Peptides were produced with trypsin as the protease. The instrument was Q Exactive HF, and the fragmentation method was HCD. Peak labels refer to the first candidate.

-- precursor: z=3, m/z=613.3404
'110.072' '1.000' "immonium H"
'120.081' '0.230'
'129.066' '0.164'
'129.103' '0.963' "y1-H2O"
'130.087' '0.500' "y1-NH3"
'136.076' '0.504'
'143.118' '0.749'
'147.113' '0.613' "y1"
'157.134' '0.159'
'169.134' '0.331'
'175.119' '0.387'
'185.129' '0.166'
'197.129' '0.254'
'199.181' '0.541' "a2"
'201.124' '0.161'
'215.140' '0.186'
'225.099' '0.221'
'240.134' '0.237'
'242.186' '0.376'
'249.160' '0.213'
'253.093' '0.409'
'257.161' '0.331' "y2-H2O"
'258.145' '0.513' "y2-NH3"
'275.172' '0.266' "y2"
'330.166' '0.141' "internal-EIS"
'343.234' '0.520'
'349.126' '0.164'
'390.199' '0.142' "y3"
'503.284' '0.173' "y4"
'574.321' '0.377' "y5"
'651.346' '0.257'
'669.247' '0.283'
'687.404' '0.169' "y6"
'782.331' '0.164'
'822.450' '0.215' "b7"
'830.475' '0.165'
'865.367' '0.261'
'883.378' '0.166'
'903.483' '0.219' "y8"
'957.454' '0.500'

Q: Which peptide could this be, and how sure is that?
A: LLSHKNEISEIALDQK, 99%

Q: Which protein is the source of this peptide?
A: Intraflagellar transport protein 80 homolog (Ift80, Q8K057), residues 456 to 471.

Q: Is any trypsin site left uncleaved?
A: The sequence shows 1: after K5.

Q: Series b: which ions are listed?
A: b7.